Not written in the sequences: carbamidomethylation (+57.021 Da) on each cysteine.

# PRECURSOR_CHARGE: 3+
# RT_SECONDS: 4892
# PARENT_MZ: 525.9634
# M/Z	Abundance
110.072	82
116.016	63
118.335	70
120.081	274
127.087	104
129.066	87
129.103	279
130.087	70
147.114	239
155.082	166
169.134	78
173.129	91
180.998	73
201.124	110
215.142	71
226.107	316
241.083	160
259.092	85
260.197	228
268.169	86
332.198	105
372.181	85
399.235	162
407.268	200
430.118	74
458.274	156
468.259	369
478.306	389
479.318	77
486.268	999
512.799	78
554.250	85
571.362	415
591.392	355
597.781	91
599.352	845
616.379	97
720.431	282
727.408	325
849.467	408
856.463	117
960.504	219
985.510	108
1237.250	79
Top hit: RIESLQEEIAFLK (prob. 99%)
Chemical formula: C71H118N18O22
Calculated monoisotopic mass: 1574.8668 Da
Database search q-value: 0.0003
Precursor neutral mass: 1574.868 Da
Residues the ladder does not order: R1-E3
Interpreted peaks:
486.268 → b4
599.352 → b5
849.467 → y7
478.306 → y4
468.259 → b4-H2O
591.392 → y5
727.408 → b6
720.431 → y6
129.103 → y1-H2O
120.081 → Imm-F
147.114 → y1
260.197 → y2
960.504 → y8-NH3
407.268 → y3
399.235 → b3
241.083 → internal EE-H2O
458.274 → a4
856.463 → b7
201.124 → internal SL
985.510 → b8
332.198 → internal IAF
127.087 → b2-NH3^2+
173.129 → internal SL-CO
259.092 → internal EE
130.087 → y1-NH3

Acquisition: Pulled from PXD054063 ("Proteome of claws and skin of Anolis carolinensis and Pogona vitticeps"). The study's record names Anolis carolinensis and Pogona vitticeps. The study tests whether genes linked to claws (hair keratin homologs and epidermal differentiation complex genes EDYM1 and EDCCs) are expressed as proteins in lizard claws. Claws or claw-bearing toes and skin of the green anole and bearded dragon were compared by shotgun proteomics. Conditions of this sample: material: back skin. Digest: trypsin. MS instrument: Orbitrap Exploris 480 | fragmentation: HCD.